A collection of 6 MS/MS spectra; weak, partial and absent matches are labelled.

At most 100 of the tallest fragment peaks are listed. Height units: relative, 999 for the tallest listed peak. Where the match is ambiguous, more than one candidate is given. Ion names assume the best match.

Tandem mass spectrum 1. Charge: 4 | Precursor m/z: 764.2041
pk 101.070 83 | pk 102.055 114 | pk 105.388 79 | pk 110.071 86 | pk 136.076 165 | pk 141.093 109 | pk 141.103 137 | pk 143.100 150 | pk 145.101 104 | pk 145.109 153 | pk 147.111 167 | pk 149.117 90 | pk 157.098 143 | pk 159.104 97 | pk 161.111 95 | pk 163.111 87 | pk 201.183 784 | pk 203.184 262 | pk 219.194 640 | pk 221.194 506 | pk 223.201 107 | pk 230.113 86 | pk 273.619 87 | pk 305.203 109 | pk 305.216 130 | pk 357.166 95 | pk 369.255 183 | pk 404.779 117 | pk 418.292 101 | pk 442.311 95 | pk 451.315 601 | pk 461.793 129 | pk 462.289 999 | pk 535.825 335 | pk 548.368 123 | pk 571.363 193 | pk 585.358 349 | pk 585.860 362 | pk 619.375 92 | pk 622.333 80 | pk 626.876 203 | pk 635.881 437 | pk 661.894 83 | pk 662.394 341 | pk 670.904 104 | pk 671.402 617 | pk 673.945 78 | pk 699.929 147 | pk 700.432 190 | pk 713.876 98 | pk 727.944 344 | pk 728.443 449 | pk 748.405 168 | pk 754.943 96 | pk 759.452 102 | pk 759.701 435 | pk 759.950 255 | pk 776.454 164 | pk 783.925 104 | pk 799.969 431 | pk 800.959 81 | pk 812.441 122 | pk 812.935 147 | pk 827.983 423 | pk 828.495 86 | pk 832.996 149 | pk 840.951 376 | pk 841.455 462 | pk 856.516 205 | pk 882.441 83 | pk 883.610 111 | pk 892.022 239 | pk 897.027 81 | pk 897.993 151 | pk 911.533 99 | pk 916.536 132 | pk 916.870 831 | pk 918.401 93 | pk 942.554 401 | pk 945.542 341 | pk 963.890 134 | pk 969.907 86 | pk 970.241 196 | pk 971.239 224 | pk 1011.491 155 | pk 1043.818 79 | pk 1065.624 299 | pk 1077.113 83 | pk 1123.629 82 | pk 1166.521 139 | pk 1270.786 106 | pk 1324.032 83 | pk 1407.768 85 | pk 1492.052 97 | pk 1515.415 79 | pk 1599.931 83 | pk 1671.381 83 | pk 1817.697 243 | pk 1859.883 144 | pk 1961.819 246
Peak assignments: 451.32 = y1 +K[+304.2054] | 883.61 = y2 +K[+304.2054] | 442.31 = y2^2 | 699.93 = y7^2 | 799.97 = y9^2 +AE | 856.52 = y10^2 +L | 1065.62 = y14^2 | 369.26 = b1^2 +[+304.2054]-K[+304.2054] | 404.78 = b2^2 +A | 462.29 = b3^2 +D | 535.83 = b4^2 +F | 585.36 = b5^2 +V | 1270.79 = b6 +T | 635.88 = b6^2 | 671.40 = b7^2 +A | 727.94 = b8^2 +L | 827.98 = b10^2 +AE | 892.02 = b11^2 +Q | 942.55 = b12^2 +T | 626.88 = b6-18^2 | 662.39 = b7-18^2 | 754.94 = b9-17^2 | 759.45 = precursor-18^4 | 759.70 = precursor-17^4 | 101.07 = immonium Q | 102.06 = immonium E | 305.22 = whole tag | 585.86 = b5^2 iso1 | 700.43 = y7^2 iso1 | 728.44 = b8^2 iso1 | 759.95 = precursor-17^4 iso1 | 828.50 = b10^2 iso1
Candidate: [+304.2054]-K[+304.2054]ADFVTALAEQTGQTK[+304.2054]K[+304.2054] selected as M+1
Reliability: confident, 99%
Order taken from the database: A9-E10, G13-T15

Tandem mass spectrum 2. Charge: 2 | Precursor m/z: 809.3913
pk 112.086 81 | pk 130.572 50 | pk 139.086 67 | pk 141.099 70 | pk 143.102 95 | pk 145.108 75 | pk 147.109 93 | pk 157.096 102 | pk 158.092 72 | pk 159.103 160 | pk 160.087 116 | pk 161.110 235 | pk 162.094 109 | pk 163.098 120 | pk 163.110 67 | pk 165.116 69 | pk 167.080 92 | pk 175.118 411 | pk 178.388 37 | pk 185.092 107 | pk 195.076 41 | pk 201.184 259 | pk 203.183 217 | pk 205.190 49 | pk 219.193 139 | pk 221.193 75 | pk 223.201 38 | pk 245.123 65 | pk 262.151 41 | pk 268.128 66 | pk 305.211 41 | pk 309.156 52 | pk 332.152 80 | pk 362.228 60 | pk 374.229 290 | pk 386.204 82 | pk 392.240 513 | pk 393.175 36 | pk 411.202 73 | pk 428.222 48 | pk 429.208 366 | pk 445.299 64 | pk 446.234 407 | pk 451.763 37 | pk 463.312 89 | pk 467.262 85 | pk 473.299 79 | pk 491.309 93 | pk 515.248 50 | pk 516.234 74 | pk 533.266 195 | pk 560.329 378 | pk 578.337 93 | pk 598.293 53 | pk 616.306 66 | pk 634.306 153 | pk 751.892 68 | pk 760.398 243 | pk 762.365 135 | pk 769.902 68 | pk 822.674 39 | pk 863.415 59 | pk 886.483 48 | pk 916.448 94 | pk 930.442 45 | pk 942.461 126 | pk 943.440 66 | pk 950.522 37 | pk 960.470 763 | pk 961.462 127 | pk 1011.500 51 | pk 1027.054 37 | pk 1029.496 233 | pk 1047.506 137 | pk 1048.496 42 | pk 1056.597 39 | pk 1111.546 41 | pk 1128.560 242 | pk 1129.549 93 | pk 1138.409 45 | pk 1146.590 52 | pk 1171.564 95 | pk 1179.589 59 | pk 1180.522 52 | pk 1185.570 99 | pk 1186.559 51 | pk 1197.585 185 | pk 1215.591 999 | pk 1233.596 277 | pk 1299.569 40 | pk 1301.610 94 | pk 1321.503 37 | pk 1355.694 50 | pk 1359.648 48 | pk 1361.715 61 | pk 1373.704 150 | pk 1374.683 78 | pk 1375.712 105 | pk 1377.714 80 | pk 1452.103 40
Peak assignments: 175.12 = y1 +R | 262.15 = y2 +S | 446.23 = y4 +PS | 533.27 = y5 +S | 634.31 = y6 +T | 762.37 = y7 +Q | 863.42 = y8 +T | 960.47 = y9 +P | 392.24 = b1 +[+304.2054]-S | 491.31 = b2 +V | 158.09 = y1-17 | 245.12 = y2-17 | 332.15 = y3-17 | 428.22 = y4-18 | 429.21 = y4-17 | 515.25 = y5-18 | 516.23 = y5-17 | 616.31 = y6-18 | 942.46 = y9-18 | 943.44 = y9-17 | 1029.50 = y10-98 | 1128.56 = y11-98 | 473.30 = b2-18 | 560.33 = b3-98 | 886.48 = b6-98 | 463.31 = a2 | 760.40 = precursor-98^2 | 157.10 = internal SP-28 | 167.08 = internal SP-18 | 185.09 = internal SP | 112.09 = immonium R-17 | 305.21 = whole tag | 961.46 = y9 iso1 | 1129.55 = y11-98 iso1
Candidate: [+304.2054]-SVS[+79.9663]PTQTSPSSR
Reliability: confident, 99%
Order taken from the database: P9-S10

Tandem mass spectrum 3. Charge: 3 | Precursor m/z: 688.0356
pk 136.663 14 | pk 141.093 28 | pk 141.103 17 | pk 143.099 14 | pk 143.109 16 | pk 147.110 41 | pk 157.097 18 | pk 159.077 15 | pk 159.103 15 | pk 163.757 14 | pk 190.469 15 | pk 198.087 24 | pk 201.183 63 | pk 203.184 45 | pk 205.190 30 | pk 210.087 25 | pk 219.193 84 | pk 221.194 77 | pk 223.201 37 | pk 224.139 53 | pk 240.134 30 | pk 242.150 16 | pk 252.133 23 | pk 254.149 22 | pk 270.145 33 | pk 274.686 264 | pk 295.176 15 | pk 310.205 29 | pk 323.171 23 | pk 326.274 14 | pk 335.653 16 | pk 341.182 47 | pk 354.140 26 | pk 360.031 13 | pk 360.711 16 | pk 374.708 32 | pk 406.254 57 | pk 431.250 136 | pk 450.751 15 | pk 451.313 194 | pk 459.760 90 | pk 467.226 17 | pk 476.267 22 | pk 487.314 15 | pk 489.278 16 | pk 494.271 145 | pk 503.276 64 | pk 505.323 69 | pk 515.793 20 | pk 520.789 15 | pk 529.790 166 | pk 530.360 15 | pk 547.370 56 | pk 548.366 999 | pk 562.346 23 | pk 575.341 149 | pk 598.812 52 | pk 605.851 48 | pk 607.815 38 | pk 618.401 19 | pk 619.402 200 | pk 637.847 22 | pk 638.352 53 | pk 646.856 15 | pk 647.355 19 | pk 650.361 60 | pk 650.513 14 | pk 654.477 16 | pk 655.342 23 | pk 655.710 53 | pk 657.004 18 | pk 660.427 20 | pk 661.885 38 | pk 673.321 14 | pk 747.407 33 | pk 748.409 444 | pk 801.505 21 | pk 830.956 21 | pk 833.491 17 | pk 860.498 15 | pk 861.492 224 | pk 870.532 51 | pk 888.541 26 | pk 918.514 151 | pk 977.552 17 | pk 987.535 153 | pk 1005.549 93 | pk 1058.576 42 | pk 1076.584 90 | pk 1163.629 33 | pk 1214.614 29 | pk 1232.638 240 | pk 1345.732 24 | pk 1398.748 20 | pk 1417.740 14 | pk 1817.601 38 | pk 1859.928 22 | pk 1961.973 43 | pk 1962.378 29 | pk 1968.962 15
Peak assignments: 451.31 = y1 +K[+304.2054] | 548.37 = y2 +P | 274.69 = y2^2 | 619.40 = y3 +A | 310.21 = y3^2 | 406.25 = b1 +[+304.2054]-T | 505.32 = b2 +V | 562.35 = b3 +G | 748.41 = b5 +GE | 861.49 = b6 +I | 918.51 = b7 +G | 1005.55 = b8 +S | 1076.58 = b9 +A | 1163.63 = b10 +S | 530.36 = y2-18 | 801.51 = y5-98 | 888.54 = y6-98 | 487.31 = b2-18 | 987.54 = b8-18 | 1058.58 = b9-18 | 1232.64 = b11-98 | 1345.73 = b12-98 | 833.49 = a6 | 977.55 = a8 | 157.10 = internal VG | 159.08 = internal SA
Candidate: [+304.2054]-TVGGEIGSASS[+79.9663]LAPK[+304.2054]
Reliability: fairly confident, 85%
Could also be: [+304.2054]-TVGGEIGSAS[+79.9663]SLAPK[+304.2054] - doubtful, 10%
The fragments leave the site open.
Order taken from the database: G4-E5, S11-L12

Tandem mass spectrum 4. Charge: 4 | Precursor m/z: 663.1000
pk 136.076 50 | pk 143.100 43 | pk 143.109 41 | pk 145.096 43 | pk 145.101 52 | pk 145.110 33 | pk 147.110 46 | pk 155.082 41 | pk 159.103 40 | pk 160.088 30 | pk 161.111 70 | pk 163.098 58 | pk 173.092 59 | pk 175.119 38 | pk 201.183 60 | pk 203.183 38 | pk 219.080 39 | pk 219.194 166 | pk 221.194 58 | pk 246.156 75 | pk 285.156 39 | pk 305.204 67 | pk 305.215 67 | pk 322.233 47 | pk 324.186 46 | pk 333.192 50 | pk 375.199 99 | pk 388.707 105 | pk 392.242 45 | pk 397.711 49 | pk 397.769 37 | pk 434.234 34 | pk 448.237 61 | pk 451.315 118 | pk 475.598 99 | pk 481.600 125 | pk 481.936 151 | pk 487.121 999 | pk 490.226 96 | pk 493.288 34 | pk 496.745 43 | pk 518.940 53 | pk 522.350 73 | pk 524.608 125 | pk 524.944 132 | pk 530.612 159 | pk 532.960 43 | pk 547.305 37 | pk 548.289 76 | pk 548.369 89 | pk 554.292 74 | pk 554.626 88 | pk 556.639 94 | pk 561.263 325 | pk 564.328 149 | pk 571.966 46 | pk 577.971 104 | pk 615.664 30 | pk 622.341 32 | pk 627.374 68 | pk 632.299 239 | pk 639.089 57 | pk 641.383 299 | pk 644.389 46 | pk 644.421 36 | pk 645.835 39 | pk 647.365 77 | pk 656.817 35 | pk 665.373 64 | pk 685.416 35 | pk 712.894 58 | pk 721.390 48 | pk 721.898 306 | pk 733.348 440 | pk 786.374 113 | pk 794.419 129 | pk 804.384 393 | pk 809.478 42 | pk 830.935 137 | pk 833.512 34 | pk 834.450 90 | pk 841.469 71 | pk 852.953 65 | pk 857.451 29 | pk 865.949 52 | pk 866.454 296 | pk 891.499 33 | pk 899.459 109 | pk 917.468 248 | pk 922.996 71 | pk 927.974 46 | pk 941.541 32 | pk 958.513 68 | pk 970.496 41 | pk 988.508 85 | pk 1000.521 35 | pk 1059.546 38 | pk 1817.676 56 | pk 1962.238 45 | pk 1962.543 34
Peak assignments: 175.12 = y1 +R | 246.16 = y2 +A | 375.20 = y3 +E | 490.23 = y4 +D | 561.26 = y5 +A | 632.30 = y6 +A | 733.35 = y7 +T | 804.38 = y8 +A | 917.47 = y9 +L | 988.51 = y10 +A | 1059.55 = y11 +A | 927.97 = y15^2 | 392.24 = b1 +[+304.2054]-S | 493.29 = b2 +T | 564.33 = b3 +A | 665.37 = b4 +T | 794.42 = b5 +E | 721.90 = b8^2 +TDK[+304.2054] | 830.94 = b10^2 +M[+15.9949]A | 866.45 = b11^2 +A | 923.00 = b12^2 +L | 958.51 = b13^2 +A | 786.37 = y8-18 | 899.46 = y9-18 | 970.50 = y10-18 | 647.37 = b4-18 | 712.89 = b8-18^2 | 857.45 = b11-18^2 | 1000.52 = b14-17^2 | 145.10 = internal TA-28 | 155.08 = internal TA-18 | 173.09 = internal TA | 219.08 = internal M[+15.9949]A | 305.22 = whole tag
Candidate: [+304.2054]-STATETDK[+304.2054]M[+15.9949]AALATAADEAR selected as M+1
Reliability: confident, 99%
Order taken from the database: T6-K8

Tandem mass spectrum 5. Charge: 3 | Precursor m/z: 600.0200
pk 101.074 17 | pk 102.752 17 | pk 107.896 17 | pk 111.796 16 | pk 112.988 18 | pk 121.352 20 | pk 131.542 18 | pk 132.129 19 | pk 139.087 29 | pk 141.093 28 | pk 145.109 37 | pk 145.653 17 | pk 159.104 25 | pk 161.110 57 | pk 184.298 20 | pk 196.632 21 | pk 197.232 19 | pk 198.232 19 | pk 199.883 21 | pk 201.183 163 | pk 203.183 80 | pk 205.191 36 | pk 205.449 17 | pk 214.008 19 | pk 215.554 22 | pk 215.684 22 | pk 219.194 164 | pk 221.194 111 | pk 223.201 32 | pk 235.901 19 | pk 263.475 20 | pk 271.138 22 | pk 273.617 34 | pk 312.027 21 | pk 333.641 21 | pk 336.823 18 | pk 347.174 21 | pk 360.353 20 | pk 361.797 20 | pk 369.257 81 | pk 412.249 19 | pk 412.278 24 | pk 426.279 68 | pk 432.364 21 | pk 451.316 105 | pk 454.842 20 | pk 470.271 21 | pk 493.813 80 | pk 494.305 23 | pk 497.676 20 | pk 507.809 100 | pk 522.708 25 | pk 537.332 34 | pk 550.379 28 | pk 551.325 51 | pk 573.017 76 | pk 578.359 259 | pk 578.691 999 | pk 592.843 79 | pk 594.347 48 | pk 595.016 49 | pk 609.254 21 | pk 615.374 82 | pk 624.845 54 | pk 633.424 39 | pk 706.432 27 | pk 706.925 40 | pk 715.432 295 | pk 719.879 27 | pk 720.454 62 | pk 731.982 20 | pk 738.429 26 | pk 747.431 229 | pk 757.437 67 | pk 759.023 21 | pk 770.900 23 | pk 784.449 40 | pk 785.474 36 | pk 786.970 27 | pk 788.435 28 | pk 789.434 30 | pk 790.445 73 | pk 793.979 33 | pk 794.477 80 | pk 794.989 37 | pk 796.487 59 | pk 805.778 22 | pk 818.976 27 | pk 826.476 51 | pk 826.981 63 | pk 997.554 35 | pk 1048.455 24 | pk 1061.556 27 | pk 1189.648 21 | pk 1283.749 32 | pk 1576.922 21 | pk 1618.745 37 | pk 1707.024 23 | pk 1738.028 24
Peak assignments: no ion series assigned
Candidate: no confident match

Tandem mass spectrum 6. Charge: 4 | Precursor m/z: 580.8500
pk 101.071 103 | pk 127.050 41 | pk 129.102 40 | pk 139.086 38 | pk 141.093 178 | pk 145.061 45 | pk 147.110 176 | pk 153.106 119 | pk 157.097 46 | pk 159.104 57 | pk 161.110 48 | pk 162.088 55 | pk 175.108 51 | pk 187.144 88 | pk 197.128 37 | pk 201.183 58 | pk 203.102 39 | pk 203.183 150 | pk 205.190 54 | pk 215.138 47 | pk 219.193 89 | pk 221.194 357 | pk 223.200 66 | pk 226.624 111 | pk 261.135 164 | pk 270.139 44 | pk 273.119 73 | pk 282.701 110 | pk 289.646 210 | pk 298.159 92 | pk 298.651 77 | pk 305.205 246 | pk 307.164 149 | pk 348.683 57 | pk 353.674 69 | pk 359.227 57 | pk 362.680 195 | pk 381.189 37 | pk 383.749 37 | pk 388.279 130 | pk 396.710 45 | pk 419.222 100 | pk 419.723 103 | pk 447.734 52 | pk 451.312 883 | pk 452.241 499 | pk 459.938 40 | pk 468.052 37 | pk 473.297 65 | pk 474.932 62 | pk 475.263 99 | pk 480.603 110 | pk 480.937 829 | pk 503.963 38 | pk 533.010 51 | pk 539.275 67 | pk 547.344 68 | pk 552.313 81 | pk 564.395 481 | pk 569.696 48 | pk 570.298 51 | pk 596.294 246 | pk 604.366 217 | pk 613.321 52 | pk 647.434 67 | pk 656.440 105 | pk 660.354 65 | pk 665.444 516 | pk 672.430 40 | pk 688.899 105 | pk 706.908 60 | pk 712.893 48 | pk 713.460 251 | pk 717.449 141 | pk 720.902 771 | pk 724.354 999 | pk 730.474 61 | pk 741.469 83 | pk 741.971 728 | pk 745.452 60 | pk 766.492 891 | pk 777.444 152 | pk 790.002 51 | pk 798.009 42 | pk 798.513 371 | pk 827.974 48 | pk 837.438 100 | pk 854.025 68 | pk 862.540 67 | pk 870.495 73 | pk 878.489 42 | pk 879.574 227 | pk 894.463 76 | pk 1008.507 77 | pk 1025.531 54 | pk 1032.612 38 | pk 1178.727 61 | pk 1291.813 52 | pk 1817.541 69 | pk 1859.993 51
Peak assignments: 451.31 = y1 +K[+304.2054] | 564.40 = y2 +I | 282.70 = y2^2 | 665.44 = y3 +T | 766.49 = y4 +T | 383.75 = y4^2 | 879.57 = y5 +I | 656.44 = y6^2 +K[+304.2054] | 713.46 = y7^2 +N | 741.97 = y8^2 +G | 798.51 = y9^2 +L | 862.54 = y10^2 +Q | 452.24 = b1 +[+304.2054]-M[+15.9949] | 539.28 = b2 +S | 596.29 = b3 +G | 724.35 = b4 +Q | 837.44 = b5 +L | 894.46 = b6 +G | 1008.51 = b7 +N | 720.90 = b8^2 +K[+304.2054] | 777.44 = b9^2 +I | 827.97 = b10^2 +T | 878.49 = b11^2 +T | 647.43 = y3-18 | 790.00 = y9-17^2 | 854.03 = y10-17^2 | 660.35 = b4-64 | 127.05 = internal SG-18 | 145.06 = internal SG | 175.11 = internal TT-28 | 187.14 = internal IT-28 | 197.13 = internal IT-18 | 203.10 = internal TT | 215.14 = internal IT | 273.12 = internal SGQ | 547.34 = internal NK[+304.2054] | 604.37 = internal GNK[+304.2054] | 717.45 = internal LGNK[+304.2054] | 101.07 = immonium Q | 305.21 = whole tag
Candidate: [+304.2054]-M[+15.9949]SGQLGNK[+304.2054]ITTIK[+304.2054] selected as M+1
Reliability: confident, 99%
Order taken from the database: none

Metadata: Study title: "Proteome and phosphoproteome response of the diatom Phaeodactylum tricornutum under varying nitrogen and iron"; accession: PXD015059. Organism: Phaeodactylum tricornutum. The diatom Phaeodactylum tricornutum was grown under varying iron levels over a diel cycle, or under short-term nitrogen changes with different nitrogen sources. The proteome and phosphoproteome were profiled with iTRAQ labelling to find phosphorylation changes tied to nutrient status. Spectra from LTQ Orbitrap Velos.